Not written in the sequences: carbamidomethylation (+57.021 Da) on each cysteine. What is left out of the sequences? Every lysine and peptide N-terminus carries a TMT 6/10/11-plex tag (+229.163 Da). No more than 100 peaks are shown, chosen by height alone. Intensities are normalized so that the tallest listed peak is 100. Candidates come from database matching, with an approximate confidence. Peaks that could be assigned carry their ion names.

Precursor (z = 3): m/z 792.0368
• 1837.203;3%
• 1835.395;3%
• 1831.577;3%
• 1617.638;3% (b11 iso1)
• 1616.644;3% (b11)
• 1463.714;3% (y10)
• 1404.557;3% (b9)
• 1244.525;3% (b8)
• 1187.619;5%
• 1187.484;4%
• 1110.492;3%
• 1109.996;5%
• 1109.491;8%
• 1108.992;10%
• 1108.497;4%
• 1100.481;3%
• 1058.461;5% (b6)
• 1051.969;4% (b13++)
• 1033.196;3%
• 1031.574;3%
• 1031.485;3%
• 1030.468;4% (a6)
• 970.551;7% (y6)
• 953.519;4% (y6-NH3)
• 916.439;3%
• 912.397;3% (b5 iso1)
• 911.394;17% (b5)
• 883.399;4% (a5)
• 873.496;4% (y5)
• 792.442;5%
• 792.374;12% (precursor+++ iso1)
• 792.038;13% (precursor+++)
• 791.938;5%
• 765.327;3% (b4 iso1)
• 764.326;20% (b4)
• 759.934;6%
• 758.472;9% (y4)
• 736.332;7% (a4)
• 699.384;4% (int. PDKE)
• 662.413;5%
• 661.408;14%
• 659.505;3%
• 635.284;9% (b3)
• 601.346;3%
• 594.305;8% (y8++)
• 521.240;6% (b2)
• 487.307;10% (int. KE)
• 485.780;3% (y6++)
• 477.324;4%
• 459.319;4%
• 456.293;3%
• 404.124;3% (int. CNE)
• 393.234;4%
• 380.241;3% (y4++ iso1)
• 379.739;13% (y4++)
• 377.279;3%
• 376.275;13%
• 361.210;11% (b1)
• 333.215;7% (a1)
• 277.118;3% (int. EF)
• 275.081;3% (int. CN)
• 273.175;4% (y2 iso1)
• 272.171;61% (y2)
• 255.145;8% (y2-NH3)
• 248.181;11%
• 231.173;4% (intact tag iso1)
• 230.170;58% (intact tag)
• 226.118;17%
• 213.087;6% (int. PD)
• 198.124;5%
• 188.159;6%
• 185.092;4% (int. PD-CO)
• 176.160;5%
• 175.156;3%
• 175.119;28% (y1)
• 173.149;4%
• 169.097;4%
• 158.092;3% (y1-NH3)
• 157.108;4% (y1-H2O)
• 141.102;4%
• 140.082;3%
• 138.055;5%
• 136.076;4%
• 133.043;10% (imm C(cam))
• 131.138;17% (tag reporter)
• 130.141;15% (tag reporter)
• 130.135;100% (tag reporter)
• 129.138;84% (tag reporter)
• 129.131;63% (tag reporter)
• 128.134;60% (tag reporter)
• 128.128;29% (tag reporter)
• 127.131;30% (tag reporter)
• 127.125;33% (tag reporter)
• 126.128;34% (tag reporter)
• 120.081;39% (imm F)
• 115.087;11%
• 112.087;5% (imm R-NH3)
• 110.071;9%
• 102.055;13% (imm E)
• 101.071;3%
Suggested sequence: MCNEFFEGCPDKEPR - high
Molecular formula: C96[13C]8H158N24[15N]2O31S3
Calculated mass: 2373.0958 Da
Mass error: -3.0 ppm
Intensity explained: 80%
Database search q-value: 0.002
Source protein: Protein S100-A4 (S100a4, P07091)
Residues: 85-99
Protein's organism: Mus musculus
Precursor neutral mass: 2373.089 Da
Specificity: one end was not made by the enzyme

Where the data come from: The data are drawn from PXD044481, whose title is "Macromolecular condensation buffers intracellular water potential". The material is from Mus musculus. Experimental condition: material: primary lung fibroblasts; tmt channels: control, hypoosmotic, hyperosmotic, low temperature, high temperature (duplicates) mixed in one run. The digestion used trypsin. Which instrument and fragmentation? Q Exactive and HCD.